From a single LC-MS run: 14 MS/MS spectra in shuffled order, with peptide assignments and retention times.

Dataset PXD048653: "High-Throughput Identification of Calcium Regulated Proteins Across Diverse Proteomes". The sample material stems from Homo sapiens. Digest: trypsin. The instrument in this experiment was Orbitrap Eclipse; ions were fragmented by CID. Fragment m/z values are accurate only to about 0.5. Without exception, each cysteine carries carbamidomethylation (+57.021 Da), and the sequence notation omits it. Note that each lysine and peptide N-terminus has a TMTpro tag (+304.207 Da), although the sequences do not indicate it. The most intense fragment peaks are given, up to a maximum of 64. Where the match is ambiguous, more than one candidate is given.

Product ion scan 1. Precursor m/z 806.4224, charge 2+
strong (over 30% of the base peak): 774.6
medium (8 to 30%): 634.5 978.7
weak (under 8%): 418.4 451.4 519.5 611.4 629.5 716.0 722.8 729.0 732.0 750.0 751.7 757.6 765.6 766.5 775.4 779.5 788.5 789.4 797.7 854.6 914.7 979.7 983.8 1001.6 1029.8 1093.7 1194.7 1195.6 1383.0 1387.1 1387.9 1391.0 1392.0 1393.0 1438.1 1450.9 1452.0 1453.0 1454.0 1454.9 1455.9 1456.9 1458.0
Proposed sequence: LTDYGM[Oxidation]CK
Certainty: 0.99
What each peak is: 634.5 is b3 | 978.7 is y5 | 779.5 is b4-H2O | 1194.7 is y7 | 983.8 is b6-H2O | 418.4 is b1 | 451.4 is y1 | 519.5 is b2 | 611.4 is y2 | 1093.7 is y6 | 1195.6 is y7 13C | 1001.6 is b6 | 854.6 is b5 | 979.7 is y5 13C
RT: 40.9 min

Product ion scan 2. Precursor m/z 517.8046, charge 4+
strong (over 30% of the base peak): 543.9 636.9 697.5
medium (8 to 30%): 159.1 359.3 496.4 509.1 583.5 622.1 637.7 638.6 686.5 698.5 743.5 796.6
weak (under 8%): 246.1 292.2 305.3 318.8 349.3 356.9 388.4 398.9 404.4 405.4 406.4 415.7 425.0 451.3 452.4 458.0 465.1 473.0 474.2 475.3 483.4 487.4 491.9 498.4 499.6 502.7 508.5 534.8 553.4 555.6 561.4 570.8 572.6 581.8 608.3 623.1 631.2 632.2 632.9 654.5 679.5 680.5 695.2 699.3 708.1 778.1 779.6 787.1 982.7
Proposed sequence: TFTKWVNSHLAR
Certainty: 0.99
What each peak is: 543.9 is b4²⁺ | 636.9 is b5²⁺ | 697.5 is y6 | 686.5 is b6²⁺ | 583.5 is y5 | 496.4 is y4 | 359.3 is y3 | 796.6 is y7 | 159.1 is Imm-W | 698.5 is y6 13C | 743.5 is b7²⁺ | 398.9 is y7²⁺ | 349.3 is y6²⁺ | 787.1 is b8²⁺ | 491.9 is y8²⁺ | 553.4 is b2 | 708.1 is y9²⁺ | 982.7 is y8 | 654.5 is b3
RT: 75.6 min

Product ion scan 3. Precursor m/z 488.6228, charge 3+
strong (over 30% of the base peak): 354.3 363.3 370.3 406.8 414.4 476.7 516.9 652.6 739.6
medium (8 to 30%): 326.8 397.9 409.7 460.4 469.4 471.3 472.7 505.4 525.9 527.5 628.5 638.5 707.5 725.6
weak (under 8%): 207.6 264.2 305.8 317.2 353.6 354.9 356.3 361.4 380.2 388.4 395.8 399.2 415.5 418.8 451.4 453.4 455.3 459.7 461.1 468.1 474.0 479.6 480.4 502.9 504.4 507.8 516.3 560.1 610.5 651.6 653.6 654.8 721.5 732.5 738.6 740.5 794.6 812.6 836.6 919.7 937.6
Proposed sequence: TVFSPTLPAAR
Certainty: 0.99
What each peak is: 363.3 is y7²⁺ | 414.4 is y4 | 739.6 is b4 | 516.9 is b7-H2O²⁺ | 354.3 is y7-H2O²⁺ | 652.6 is b3 | 370.3 is b4²⁺ | 406.8 is y8²⁺ | 725.6 is y7 | 505.4 is b2 | 707.5 is y7-H2O | 397.9 is y8-H2O²⁺ | 460.4 is b6-H2O²⁺ | 471.3 is y9-H2O²⁺ | 628.5 is y6 | 469.4 is b6²⁺ | 525.9 is b7²⁺ | 527.5 is y5 | 326.8 is b3²⁺ | 409.7 is b5-H2O²⁺ | 919.7 is b6-H2O | 305.8 is y6-H2O²⁺ | 740.5 is b4 13C | 418.8 is b5²⁺ | 812.6 is y8 | 937.6 is b6 | 264.2 is y5²⁺ | 653.6 is b3 13C | 721.5 is b4-H2O | 317.2 is y3 | 415.5 is y4 13C | 836.6 is b5
RT: 69.5 min

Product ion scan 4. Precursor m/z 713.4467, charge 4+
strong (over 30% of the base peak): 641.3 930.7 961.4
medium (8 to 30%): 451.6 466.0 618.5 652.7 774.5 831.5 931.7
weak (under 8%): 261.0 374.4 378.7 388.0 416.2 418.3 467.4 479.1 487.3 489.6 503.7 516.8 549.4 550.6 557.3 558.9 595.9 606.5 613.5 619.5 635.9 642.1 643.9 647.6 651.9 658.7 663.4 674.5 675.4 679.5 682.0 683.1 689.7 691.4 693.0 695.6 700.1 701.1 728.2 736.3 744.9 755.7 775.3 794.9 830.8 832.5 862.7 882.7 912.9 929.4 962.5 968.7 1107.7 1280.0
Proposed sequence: IAEVGGVPYLLPLVNQKK
Certainty: 0.99
What each peak is: 961.4 is y11²⁺ | 641.3 is y11³⁺ | 930.7 is b7 | 931.7 is b7 13C | 652.7 is b10²⁺ | 831.5 is b6 | 451.6 is y1 | 466.0 is b7²⁺ | 618.5 is b3 | 774.5 is b5 | 832.5 is b6 13C | 595.9 is b9²⁺ | 489.6 is b2 | 418.3 is b1 | 619.5 is b3 13C
RT: 163.0 min

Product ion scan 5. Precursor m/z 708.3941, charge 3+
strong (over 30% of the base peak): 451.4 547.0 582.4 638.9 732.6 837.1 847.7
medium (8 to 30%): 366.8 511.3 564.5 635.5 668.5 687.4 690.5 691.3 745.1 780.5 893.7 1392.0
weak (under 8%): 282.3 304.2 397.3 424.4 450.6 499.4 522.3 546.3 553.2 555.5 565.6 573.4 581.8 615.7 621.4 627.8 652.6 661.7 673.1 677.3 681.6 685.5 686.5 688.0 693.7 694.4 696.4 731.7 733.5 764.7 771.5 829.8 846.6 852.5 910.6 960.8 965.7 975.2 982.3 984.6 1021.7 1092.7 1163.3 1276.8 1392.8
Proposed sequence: EMEAQQAALDPALK
Certainty: 0.99
What each peak is: 582.4 is b8²⁺ | 732.6 is y4 | 638.9 is b9²⁺ | 547.0 is b7²⁺ | 451.4 is y1 | 847.7 is y5 | 837.1 is b13²⁺ | 366.8 is y4²⁺ | 1392.0 is b10 | 564.5 is y2 | 511.3 is b6²⁺ | 635.5 is y3 | 687.4 is b10-H2O²⁺ | 745.1 is b11²⁺ | 893.7 is b5 | 960.8 is y6 | 1276.8 is b9 | 1021.7 is b6 | 829.8 is y5-H2O | 694.4 is b3 | 424.4 is y5²⁺ | 1092.7 is b7 | 733.5 is y4 13C | 573.4 is b8-H2O²⁺ | 1392.8 is b10 13C
RT: 75.9 min

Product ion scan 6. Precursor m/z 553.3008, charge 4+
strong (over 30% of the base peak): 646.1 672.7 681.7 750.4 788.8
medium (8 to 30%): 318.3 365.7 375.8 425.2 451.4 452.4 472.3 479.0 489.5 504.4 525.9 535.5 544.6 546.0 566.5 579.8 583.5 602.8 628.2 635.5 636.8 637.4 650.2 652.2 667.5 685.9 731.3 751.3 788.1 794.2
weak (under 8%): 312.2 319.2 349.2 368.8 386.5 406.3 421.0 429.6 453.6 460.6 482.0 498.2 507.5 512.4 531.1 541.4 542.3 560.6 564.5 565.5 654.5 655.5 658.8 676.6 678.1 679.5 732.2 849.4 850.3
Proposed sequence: RLFQQILSAVDYCHR
Certainty: 0.99
What each peak is: 681.7 is b9²⁺ or y11²⁺ | 788.8 is b11²⁺ | 750.4 is y5 | 646.1 is b8²⁺ | 672.7 is b9-H2O²⁺ or y11-H2O²⁺ | 546.0 is b6²⁺ | 635.5 is y4 | 472.3 is y3 | 731.3 is b10²⁺ | 751.3 is y5 13C | 318.3 is y4²⁺ | 489.5 is b5²⁺ | 602.8 is b7²⁺ | 504.4 is y8²⁺ | 312.2 is y2 | 849.4 is y6
RT: 149.1 min

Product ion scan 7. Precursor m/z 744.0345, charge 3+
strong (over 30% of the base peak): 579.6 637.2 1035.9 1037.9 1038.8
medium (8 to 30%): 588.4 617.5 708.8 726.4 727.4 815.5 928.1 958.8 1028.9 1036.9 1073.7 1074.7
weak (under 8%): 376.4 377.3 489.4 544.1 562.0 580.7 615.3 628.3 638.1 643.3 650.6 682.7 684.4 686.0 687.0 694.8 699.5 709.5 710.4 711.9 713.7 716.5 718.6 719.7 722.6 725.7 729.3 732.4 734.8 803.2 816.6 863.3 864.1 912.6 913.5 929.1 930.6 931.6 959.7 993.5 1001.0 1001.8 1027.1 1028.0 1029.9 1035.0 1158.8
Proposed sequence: AIQEPDDARDYFQMAR
Certainty: 0.99
What each peak is: 579.6 is y9²⁺ | 637.2 is y10²⁺ | 1073.7 is b7 | 708.8 is b10²⁺ | 1028.9 is b15²⁺ | 928.1 is y15²⁺ | 1074.7 is b7 13C | 815.5 is y6 | 958.8 is b6 | 617.5 is b3 | 489.4 is b2 | 376.4 is b1 | 816.6 is y6 13C | 913.5 is y7-NH3 | 959.7 is b6 13C
RT: 75.8 min

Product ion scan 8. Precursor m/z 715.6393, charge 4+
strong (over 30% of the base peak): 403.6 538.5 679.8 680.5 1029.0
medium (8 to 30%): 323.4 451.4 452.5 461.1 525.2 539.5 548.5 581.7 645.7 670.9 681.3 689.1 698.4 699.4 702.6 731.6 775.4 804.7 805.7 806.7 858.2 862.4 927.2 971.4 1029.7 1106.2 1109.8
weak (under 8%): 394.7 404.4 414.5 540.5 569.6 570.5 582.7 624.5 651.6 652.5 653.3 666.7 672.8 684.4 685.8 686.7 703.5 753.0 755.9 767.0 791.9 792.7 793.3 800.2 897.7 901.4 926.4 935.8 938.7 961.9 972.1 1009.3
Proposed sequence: RESELELPVPGAGGDGADPGLSK
Certainty: 0.99
What each peak is: 679.8 is b9²⁺ | 538.5 is y2 | 403.6 is y5²⁺ or b4²⁺ | 451.4 is y1 | 971.4 is y18²⁺ | 539.5 is y2 13C | 805.7 is y5 | 581.7 is b7²⁺ | 452.5 is y1 13C | 525.2 is b6²⁺ or y8²⁺ | 651.6 is y3
RT: 92.9 min

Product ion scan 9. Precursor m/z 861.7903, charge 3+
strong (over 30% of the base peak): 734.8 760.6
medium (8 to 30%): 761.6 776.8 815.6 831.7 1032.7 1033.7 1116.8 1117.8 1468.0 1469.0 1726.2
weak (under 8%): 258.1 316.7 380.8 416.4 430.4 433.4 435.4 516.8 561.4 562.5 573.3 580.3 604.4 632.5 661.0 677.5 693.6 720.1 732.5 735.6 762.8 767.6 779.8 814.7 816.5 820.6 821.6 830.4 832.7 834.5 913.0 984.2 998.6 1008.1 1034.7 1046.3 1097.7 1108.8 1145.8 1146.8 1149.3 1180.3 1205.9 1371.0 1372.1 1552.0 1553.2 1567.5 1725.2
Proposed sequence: QQAQVPCPPQLPEEELFLR
Certainty: 0.99
What each peak is: 734.8 is y12²⁺ | 760.6 is b4 | 1116.8 is b7 | 776.8 is b11²⁺ | 1032.7 is y8 | 761.6 is b4 13C | 1117.8 is b7 13C | 831.7 is a5 | 1468.0 is y12 | 1469.0 is y12 13C | 1726.2 is y14 13C | 430.4 is b5²⁺ | 1725.2 is y14 | 632.5 is b3 | 561.4 is b2 | 433.4 is b1 | 814.7 is y13²⁺ | 1145.8 is y9 | 1371.0 is y11 | 1552.0 is b11 | 1146.8 is y9 13C | 562.5 is b2 13C
RT: 138.2 min

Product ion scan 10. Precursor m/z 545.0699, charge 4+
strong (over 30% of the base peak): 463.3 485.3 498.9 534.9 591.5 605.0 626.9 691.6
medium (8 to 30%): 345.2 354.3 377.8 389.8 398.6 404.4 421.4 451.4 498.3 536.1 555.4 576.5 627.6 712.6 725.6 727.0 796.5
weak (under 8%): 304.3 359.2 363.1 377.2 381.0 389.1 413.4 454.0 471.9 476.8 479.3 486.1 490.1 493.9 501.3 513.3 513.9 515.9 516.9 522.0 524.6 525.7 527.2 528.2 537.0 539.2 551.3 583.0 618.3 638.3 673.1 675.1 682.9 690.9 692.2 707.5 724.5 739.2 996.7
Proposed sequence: VFSSAEALVQSFRK
Certainty: 0.99
What each peak is: 534.9 is y6²⁺ | 591.5 is y7²⁺ | 498.9 is b7²⁺ | 626.9 is y8²⁺ | 691.6 is y9²⁺ | 485.3 is y10³⁺ or y5²⁺ | 605.0 is b9²⁺ | 421.4 is y4²⁺ | 377.8 is y3²⁺ | 712.6 is b11²⁺ | 796.5 is b5 | 451.4 is y1 | 725.6 is b4 | 555.4 is b8²⁺ | 727.0 is y10²⁺ | 404.4 is b1 | 707.5 is b4-H2O | 638.3 is b3 | 996.7 is b7 | 551.3 is b2
RT: 167.8 min

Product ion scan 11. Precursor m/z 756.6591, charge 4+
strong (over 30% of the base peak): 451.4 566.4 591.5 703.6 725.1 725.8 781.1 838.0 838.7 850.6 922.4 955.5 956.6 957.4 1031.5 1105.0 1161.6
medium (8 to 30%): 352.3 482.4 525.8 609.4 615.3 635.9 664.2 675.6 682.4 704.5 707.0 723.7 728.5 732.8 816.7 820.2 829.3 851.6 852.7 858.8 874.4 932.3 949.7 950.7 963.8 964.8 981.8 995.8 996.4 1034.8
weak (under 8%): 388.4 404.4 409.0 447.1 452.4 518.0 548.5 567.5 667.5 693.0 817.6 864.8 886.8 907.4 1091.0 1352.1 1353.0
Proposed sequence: VAMEDYKDNPAFAFLHDK
Certainty: 0.99
What each peak is: 703.6 is y3 | 566.4 is y2 | 1031.5 is b13²⁺ | 838.0 is b9²⁺ | 1105.0 is b14²⁺ | 451.4 is y1 | 591.5 is y7²⁺ | 850.6 is b5 | 922.4 is b11²⁺ | 1161.6 is b15²⁺ | 725.8 is y13³⁺ | 781.1 is b8²⁺ | 352.3 is y3²⁺ | 723.7 is b7²⁺ or y10-H2O²⁺ | 858.8 is b17³⁺ | 732.8 is y10²⁺ | 704.5 is y3 13C | 816.7 is y4 | 963.8 is y5 | 675.6 is y9²⁺ | 851.6 is b5 13C | 482.4 is y5²⁺ | 874.4 is y17³⁺ | 995.8 is b12²⁺ | 1034.8 is y6 | 964.8 is y5 13C | 886.8 is b10²⁺ | 548.5 is y2-H2O | 452.4 is y1 13C | 567.5 is y2 13C | 817.6 is y4 13C | 409.0 is y4²⁺ | 518.0 is y6²⁺ | 404.4 is b1
RT: 139.2 min

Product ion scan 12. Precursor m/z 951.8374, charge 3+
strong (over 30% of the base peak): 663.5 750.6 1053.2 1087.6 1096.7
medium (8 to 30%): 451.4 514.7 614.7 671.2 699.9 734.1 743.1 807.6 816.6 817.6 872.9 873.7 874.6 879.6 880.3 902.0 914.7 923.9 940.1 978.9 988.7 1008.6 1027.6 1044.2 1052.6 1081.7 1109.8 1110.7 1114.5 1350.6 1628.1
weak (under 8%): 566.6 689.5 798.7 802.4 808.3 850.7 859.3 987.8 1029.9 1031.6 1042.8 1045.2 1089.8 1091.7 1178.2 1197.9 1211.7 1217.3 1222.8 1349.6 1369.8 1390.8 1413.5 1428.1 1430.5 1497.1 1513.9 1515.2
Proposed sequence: CSHQPISLLGSFLTEESPDK
Certainty: 0.99
What each peak is: 663.5 is y3 | 750.6 is y4 | 879.6 is y5 | 1109.8 is y7 | 1052.6 is b16²⁺ | 807.6 is b12-H2O²⁺ | 671.2 is b9²⁺ | 872.9 is b13²⁺ | 817.6 is b4 | 451.4 is y1 | 923.9 is b14²⁺ | 816.6 is b12²⁺ | 614.7 is b8²⁺ | 699.9 is b10²⁺ | 514.7 is b6²⁺ | 1027.6 is b6 | 1110.7 is y7 13C | 743.1 is b11²⁺ | 1114.5 is b7 | 1008.6 is y6 | 734.1 is b11-H2O²⁺ | 566.6 is y2 | 1222.8 is y8 | 689.5 is b3 | 1369.8 is y9 | 1513.9 is y11 | 1091.7 is y7-H2O
RT: 150.9 min

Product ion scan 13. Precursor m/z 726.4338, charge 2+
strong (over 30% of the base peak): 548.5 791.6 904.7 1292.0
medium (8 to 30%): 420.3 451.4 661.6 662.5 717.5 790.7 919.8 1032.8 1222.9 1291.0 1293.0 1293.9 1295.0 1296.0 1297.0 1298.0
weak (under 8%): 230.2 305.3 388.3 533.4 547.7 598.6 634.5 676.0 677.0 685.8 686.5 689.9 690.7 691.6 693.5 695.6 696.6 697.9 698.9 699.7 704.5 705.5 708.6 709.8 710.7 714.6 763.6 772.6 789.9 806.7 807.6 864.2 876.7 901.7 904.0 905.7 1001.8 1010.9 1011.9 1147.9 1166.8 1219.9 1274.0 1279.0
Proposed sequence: DLEELPK
Certainty: 0.99
What each peak is: 548.5 is y2 | 904.7 is b5 | 791.6 is b4 | 1032.8 is y6 | 420.3 is b1 | 661.6 is y3 | 662.5 is b3 | 790.7 is y4 | 451.4 is y1 | 717.5 is precursor-H2O²⁺ | 919.8 is y5 | 533.4 is b2 | 876.7 is a5 | 905.7 is b5 13C | 1001.8 is b6 | 772.6 is y4-H2O | 763.6 is a4 | 901.7 is y5-H2O | 634.5 is a3
RT: 60.2 min

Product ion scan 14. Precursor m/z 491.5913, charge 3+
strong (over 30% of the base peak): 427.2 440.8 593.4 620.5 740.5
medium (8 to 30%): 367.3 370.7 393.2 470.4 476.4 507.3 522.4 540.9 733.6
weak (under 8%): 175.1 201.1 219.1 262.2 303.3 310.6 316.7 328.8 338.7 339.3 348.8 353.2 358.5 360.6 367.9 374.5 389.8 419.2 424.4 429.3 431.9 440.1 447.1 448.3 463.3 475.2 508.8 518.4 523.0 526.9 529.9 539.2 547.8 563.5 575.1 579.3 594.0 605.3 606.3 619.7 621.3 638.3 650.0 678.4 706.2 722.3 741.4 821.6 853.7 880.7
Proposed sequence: MALLM[Oxidation]AEMSR
Certainty: 0.99
What each peak is: 440.8 is b5²⁺ | 593.4 is y5 | 620.5 is b3 | 740.5 is y6 | 427.2 is y7²⁺ | 733.6 is b4 | 522.4 is y4 | 540.9 is b7²⁺ | 367.3 is b4²⁺ | 476.4 is b6²⁺ | 370.7 is y6²⁺ | 393.2 is y3 | 507.3 is b2 | 262.2 is y2 | 880.7 is b5 | 175.1 is y1 | 621.3 is b3 13C | 722.3 is y6-H2O | 650.0 is b9²⁺ | 741.4 is y6 13C
RT: 93.0 min